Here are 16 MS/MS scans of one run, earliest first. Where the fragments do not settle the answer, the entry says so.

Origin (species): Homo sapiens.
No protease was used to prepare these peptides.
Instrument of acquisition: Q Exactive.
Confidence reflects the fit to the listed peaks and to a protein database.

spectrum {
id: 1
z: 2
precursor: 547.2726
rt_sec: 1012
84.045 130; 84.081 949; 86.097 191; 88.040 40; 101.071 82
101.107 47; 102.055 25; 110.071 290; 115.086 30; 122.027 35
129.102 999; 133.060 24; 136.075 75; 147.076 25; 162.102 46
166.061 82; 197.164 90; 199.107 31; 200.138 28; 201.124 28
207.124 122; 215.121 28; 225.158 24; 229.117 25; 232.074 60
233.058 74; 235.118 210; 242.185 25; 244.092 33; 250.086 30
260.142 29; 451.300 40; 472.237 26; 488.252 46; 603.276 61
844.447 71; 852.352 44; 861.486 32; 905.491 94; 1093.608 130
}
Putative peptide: KIMKDLDQC
Confidence in the match: 0.90
Chemical formula: C45H80N12O15S2 | Theoretical neutral mass: 1092.5308 Da | Intensity explained: 40% | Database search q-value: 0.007 | Neutral mass: 1092.531 Da | Order taken from the database: K1-I2, M3-D7
Explained peaks:
84.045  imm. Q-NH3
84.081  imm. K-NH3
86.097  imm. L/I
88.040  imm. D
101.071  imm. Q
101.107  a(1)
122.027  y(1)
225.158  b(2)-NH3
232.074  y(2)-H2O
233.058  y(2)-NH3
242.185  b(2)
250.086  y(2)
844.447  b(7)
852.352  y(7)

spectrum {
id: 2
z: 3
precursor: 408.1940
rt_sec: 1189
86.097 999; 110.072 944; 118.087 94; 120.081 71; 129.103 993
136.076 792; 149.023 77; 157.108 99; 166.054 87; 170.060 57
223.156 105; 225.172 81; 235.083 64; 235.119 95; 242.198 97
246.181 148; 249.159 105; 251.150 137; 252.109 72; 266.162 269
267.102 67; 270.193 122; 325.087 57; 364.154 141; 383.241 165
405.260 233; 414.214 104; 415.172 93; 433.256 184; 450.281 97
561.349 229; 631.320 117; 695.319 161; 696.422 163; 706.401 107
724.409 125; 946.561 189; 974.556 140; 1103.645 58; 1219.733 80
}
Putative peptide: IYNHPPHPTM(+15.99)
Confidence in the match: 0.90
Chemical formula: C55H79N15O15S | Theoretical neutral mass: 1221.5601 Da | Intensity explained: 46% | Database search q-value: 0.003 | Neutral mass: 1221.560 Da | Order taken from the database: I1-H4, P5-H7
Explained peaks:
86.097  imm. L/I
110.072  imm. H
136.076  imm. Y
166.054  y(1)
235.119  int(HP)
249.159  a(2)
252.109  int(NH)
267.102  y(2)
364.154  y(3)
415.172  int(YNH)
631.320  y(6)-CH4SO
695.319  y(6)
Probably mixed in: RIYKYIHKV, charge 3, m/z 407.25; its peaks: y(1) 118.087, y(2) 246.181, b(2) 270.193, y(3) 383.241, b(3) 433.256, b(4) 561.349, b(5) 724.409, b(7) 974.556

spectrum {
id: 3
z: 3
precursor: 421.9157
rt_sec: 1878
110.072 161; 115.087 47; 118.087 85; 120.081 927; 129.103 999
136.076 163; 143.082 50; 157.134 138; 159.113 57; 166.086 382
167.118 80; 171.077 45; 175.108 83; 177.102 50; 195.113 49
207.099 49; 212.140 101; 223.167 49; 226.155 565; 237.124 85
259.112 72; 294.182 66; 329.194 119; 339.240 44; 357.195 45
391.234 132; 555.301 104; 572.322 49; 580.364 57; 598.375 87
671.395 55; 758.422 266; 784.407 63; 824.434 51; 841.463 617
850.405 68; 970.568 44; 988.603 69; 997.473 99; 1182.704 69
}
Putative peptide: KMPKIKM(+15.99)PKF
Confidence in the match: 0.80
Next best: KM(+15.99)PKIKMPKF (0.15)
Localization is not certain.
Neutral mass: 1262.725 Da
Explained peaks (first sequence):
120.081  imm. F
166.086  y(1)
294.182  y(2)
339.240  int(PKI)
357.195  b(3)
391.234  y(3)
580.364  b(5)-H2O
598.375  b(5)

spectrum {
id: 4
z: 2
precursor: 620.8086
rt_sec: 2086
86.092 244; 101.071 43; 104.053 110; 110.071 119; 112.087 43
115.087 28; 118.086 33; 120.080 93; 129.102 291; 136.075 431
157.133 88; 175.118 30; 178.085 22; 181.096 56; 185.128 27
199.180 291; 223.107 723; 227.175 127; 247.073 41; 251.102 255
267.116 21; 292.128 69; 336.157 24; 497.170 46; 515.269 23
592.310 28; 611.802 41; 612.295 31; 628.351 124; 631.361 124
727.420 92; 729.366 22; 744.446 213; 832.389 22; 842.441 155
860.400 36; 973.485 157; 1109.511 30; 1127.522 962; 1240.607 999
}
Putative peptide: SYMDVSRNRL
Confidence in the match: 0.90
Chemical formula: C51H85N17O17S | Theoretical neutral mass: 1239.6030 Da | Intensity explained: 55% | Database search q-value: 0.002 | Neutral mass: 1239.603 Da | Order taken from the database: S1-Y2, M3-D4, V5-R9
Explained peaks:
104.053  imm. M
112.087  imm. R-NH3
136.075  imm. Y
223.107  a(2)
251.102  b(2)
497.170  b(4)
611.802  parent-H2O++
612.295  parent-NH3++
628.351  y(5)-NH3
727.420  y(6)-NH3
744.446  y(6)
842.441  y(7)-NH3
973.485  y(8)-NH3
1109.511  b(9)
1240.607  parent

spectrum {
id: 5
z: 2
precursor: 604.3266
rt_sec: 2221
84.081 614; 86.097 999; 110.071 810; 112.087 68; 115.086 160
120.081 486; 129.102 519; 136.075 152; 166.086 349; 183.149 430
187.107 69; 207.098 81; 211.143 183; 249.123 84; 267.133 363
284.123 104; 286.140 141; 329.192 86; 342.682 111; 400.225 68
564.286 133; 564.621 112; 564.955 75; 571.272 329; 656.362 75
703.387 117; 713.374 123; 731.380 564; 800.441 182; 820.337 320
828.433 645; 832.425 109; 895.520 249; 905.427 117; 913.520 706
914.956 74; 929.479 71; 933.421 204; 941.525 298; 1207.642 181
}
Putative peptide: RYKPGEPITF
Confidence in the match: 0.90
Chemical formula: C57H86N14O15 | Theoretical neutral mass: 1206.6397 Da | Intensity explained: 57% | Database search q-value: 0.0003 | Neutral mass: 1206.639 Da | Order taken from the database: R1-E6
Explained peaks:
84.081  imm. K-NH3
86.097  imm. L/I
112.087  imm. R-NH3
120.081  imm. F
136.075  imm. Y
166.086  y(1)
249.123  y(2)-H2O
267.133  y(2)
284.123  int(PGE)
703.387  a(6)
713.374  b(6)-H2O
731.380  b(6)
800.441  a(7)
828.433  b(7)
913.520  a(8)
941.525  b(8)
1207.642  parent

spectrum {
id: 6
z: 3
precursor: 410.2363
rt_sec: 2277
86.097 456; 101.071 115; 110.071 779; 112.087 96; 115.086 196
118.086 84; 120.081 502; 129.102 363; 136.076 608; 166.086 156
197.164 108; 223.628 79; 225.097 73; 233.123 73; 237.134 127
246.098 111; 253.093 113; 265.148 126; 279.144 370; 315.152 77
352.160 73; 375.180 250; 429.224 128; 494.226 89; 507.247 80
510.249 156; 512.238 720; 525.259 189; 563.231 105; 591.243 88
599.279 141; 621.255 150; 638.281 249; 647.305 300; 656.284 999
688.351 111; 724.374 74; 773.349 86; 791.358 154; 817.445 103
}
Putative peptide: KIIYIVHDEV
Confidence in the match: 0.60
Neutral mass: 1227.687 Da
Explained peaks:
86.097  imm. L/I
110.071  imm. H
118.086  y(1)
136.076  imm. Y
352.160  int(VHD)

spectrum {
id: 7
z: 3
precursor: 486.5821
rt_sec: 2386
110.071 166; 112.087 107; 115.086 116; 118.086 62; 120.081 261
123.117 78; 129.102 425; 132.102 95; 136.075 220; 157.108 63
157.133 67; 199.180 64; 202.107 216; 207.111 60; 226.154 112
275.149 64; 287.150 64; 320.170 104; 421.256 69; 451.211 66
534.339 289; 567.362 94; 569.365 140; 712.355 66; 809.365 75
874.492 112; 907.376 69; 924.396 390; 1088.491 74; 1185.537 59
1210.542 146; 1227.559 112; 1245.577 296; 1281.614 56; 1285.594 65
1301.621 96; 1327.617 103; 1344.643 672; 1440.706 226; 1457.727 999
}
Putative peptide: RYMSRDDFRVL
Confidence in the match: 0.99
Chemical formula: C63H100N20O18S | Theoretical neutral mass: 1456.7245 Da | Intensity explained: 46% | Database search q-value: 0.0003 | Neutral mass: 1456.724 Da | Order taken from the database: S4-D6, F8-R9
Explained peaks:
112.087  imm. R-NH3
120.081  imm. F
132.102  y(1)
136.075  imm. Y
320.170  b(2)
451.211  b(3)
534.339  y(4)
809.365  b(6)
907.376  b(7)-NH3
924.396  b(7)
1210.542  b(9)-NH3
1227.559  b(9)
1301.621  y(10)
1457.727  parent

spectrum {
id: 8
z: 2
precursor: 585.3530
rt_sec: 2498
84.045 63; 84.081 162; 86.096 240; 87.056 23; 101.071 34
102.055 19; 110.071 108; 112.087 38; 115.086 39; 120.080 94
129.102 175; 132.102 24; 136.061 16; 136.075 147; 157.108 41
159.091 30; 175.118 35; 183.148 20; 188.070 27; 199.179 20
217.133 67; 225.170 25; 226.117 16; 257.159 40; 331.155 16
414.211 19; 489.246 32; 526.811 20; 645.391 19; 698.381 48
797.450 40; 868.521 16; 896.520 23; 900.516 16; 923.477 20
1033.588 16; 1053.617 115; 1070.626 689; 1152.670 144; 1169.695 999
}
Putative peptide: RLLGEEVVRV
Confidence in the match: 0.90
Chemical formula: C51H92N16O15 | Theoretical neutral mass: 1168.6928 Da | Intensity explained: 42% | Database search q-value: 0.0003 | Neutral mass: 1168.691 Da | Order taken from the database: R1-L2, L3-E6
Explained peaks:
84.045  imm. E-H2O
86.096  imm. L/I
102.055  imm. E
112.087  imm. R-NH3
257.159  y(2)-NH3
526.811  b(9)++
698.381  b(6)
797.450  b(7)
868.521  a(8)
896.520  b(8)
900.516  y(8)
1169.695  parent

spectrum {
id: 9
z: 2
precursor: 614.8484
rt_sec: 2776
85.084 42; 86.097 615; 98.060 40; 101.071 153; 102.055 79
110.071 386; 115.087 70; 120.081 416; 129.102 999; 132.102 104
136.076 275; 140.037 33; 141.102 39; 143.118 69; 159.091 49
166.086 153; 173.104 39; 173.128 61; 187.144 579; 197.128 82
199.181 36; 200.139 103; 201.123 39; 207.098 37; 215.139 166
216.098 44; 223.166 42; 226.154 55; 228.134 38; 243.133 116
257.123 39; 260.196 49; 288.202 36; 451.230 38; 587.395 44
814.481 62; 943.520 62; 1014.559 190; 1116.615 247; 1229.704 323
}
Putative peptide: TLAEVRAVQEI
Confidence in the match: 0.90
Chemical formula: C53H93N15O18 | Theoretical neutral mass: 1227.6823 Da | Intensity explained: 37% | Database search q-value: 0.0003 | Neutral mass: 1227.682 Da | Order taken from the database: T1-L2, V5-E10
Explained peaks:
86.097  imm. L/I
101.071  imm. Q
102.055  imm. E
132.102  y(1)
187.144  a(2)
197.128  b(2)-H2O
215.139  b(2)
243.133  y(2)-H2O
814.481  y(7)
943.520  y(8)
1014.559  y(9)

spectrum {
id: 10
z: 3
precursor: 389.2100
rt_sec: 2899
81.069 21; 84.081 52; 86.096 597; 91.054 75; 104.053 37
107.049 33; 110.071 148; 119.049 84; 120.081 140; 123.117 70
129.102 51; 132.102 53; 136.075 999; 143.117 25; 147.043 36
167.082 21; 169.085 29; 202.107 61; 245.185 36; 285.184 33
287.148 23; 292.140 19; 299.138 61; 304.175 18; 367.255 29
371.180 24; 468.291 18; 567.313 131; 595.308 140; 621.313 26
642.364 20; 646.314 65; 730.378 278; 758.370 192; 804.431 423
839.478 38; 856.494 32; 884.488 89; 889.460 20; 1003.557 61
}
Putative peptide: YYFRPGHLL
Confidence in the match: 0.85
Chemical formula: C58H80N14O12 | Theoretical neutral mass: 1164.6080 Da | Intensity explained: 49% | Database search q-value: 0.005 | Neutral mass: 1164.608 Da | Order taken from the database: F3-H7
Explained peaks:
86.096  imm. L/I
110.071  imm. H
120.081  imm. F
132.102  y(1)
136.075  imm. Y
245.185  y(2)
292.140  int(PGH)
299.138  a(2)
304.175  int(FR)
839.478  y(7)

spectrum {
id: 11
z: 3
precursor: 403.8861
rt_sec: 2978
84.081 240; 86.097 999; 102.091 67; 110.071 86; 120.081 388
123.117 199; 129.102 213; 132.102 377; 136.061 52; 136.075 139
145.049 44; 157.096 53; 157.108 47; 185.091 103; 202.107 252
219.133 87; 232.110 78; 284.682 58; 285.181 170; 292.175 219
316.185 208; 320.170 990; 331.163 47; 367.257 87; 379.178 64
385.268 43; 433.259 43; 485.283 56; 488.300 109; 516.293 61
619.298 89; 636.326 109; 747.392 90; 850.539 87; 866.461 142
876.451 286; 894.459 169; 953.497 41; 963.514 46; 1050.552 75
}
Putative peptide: RYPVCKFPSL
Confidence in the match: 0.99
Chemical formula: C57H88N14O13S | Theoretical neutral mass: 1208.6376 Da | Intensity explained: 73% | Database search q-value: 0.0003 | Neutral mass: 1208.636 Da | Order taken from the database: R1-Y2, P3-V4
Explained peaks:
84.081  imm. K-NH3
86.097  imm. L/I
120.081  imm. F
132.102  y(1)
136.075  imm. Y
157.096  int(PS-CO)
185.091  int(PS)
219.133  y(2)
232.110  int(CK)
292.175  a(2)
316.185  y(3)
320.170  b(2)
379.178  int(CKF)
488.300  a(4)
516.293  b(4)
619.298  b(5)
747.392  b(6)
866.461  a(7)
876.451  b(7)-H2O
894.459  b(7)

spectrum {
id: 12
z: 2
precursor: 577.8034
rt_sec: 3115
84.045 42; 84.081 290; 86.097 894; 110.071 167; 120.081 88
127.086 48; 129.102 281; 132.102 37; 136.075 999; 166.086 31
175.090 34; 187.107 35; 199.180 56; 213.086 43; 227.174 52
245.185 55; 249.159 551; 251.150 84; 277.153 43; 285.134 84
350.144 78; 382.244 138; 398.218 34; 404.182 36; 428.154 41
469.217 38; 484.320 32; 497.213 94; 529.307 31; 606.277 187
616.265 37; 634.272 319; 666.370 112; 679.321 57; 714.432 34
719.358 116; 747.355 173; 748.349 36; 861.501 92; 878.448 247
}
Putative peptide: LYPDHFHLL
Confidence in the match: 0.99
Chemical formula: C57H79N13O13 | Theoretical neutral mass: 1153.5920 Da | Intensity explained: 74% | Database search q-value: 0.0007 | Neutral mass: 1153.592 Da | Order taken from the database: L1-Y2, P3-D4
Explained peaks:
86.097  imm. L/I
110.071  imm. H
120.081  imm. F
132.102  y(1)
136.075  imm. Y
213.086  int(PD)
227.174  y(2)-H2O
245.185  y(2)
249.159  a(2)
251.150  int(HL)
277.153  b(2)
285.134  int(HF)
350.144  int(PDH)
382.244  y(3)
398.218  int(FHL)
497.213  int(PDHF)
529.307  y(4)
634.272  int(PDHFH)
666.370  y(5)
747.355  int(PDHFHL)
878.448  y(7)

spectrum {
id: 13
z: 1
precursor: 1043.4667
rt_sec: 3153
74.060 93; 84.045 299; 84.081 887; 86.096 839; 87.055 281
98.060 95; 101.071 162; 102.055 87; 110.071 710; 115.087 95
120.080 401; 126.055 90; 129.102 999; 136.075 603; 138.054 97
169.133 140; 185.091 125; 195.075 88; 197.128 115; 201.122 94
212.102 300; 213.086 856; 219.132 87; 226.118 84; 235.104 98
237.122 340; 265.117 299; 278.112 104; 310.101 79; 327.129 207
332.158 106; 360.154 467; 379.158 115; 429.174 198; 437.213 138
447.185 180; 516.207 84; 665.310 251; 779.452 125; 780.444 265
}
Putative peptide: TYNPDFSSL
Confidence in the match: 0.90
Chemical formula: C47H66N10O17 | Theoretical neutral mass: 1042.4607 Da | Intensity explained: 40% | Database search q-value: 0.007 | Neutral mass: 1042.459 Da | Order taken from the database: T1-Y2, P4-S7, S8-L9
Explained peaks:
74.060  a(1)
86.096  imm. L/I
87.055  imm. N
120.080  imm. F
136.075  imm. Y
201.122  y(2)-H2O
219.132  y(2)
237.122  a(2)
265.117  b(2)
327.129  int(NPD)
360.154  int(PDF)
379.158  b(3)
447.185  int(PDFS)
665.310  y(6)

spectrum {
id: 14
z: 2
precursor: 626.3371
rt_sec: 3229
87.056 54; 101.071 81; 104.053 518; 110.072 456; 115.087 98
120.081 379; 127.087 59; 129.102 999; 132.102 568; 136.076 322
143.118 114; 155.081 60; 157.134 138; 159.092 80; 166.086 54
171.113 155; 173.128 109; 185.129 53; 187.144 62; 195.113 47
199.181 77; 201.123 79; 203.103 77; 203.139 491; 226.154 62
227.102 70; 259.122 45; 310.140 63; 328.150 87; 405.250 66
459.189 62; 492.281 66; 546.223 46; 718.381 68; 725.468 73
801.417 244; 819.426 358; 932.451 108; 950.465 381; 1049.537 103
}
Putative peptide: KYISPETMVAL
Confidence in the match: 0.99
Chemical formula: C57H94N12O17S | Theoretical neutral mass: 1250.6581 Da | Intensity explained: 58% | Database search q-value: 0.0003 | Neutral mass: 1250.660 Da | Order taken from the database: K1-I3, P5-E6
Explained peaks:
104.053  imm. M
132.102  y(1)
136.076  imm. Y
143.118  int(VA-CO)
171.113  int(VA)
173.128  int(IS-CO)
185.129  y(2)-H2O
201.123  int(IS)
203.139  y(2)
227.102  int(PE)
310.140  int(PET-H2O)
328.150  int(PET)
405.250  b(3)
459.189  int(PETM)
492.281  b(4)
718.381  b(6)
801.417  b(7)-H2O
819.426  b(7)
932.451  b(8)-H2O
950.465  b(8)
1049.537  b(9)

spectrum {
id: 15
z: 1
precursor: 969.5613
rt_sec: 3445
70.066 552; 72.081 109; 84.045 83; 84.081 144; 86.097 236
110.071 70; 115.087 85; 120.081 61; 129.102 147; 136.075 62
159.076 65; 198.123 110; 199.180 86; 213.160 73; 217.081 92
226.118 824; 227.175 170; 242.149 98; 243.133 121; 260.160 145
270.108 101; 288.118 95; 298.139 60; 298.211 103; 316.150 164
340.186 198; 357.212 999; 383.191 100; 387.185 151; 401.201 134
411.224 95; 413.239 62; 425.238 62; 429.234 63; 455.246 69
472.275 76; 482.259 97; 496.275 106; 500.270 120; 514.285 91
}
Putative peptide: LLASEVPQL
Confidence in the match: 0.98
Chemical formula: C44H76N10O14 | Theoretical neutral mass: 968.5542 Da | Intensity explained: 73% | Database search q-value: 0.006 | Neutral mass: 968.554 Da | Order taken from the database: S4-E5, Q8-L9
Explained peaks:
70.066  imm. P
72.081  imm. V
84.045  imm. E-H2O
86.097  imm. L/I
159.076  int(AS)
198.123  int(PQ-CO)
199.180  a(2)
217.081  int(SE)
226.118  int(PQ)
227.175  b(2)
242.149  y(2)-H2O
260.160  y(2)
270.108  int(ASE-H2O)
288.118  int(ASE)
298.139  int(SEV-H2O)
298.211  b(3)
316.150  int(SEV)
357.212  y(3)
387.185  int(ASEV)
401.201  int(LASE)
496.275  b(5)-H2O
514.285  b(5)

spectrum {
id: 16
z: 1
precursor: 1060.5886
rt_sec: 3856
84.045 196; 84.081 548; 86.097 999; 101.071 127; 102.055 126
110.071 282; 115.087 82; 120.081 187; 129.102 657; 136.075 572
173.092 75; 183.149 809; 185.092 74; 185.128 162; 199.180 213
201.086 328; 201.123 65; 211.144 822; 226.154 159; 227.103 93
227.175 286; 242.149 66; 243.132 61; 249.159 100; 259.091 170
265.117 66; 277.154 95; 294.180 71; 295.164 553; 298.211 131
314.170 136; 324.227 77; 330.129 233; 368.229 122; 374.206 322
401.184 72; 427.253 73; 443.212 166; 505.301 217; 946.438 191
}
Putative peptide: ILAEEPIYI
Confidence in the match: 0.99
Chemical formula: C51H81N9O15 | Theoretical neutral mass: 1059.5852 Da | Intensity explained: 44% | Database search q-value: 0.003 | Neutral mass: 1059.581 Da | Order taken from the database: P6-I7, Y8-I9
Explained peaks:
84.045  imm. E-H2O
86.097  imm. L/I
102.055  imm. E
136.075  imm. Y
199.180  a(2)
227.175  b(2)
277.154  y(2)-H2O
295.164  y(2)
298.211  b(3)
314.170  int(LAE)
330.129  int(AEE)
374.206  int(PIY)
427.253  b(4)
443.212  int(LAEE)
505.301  y(4)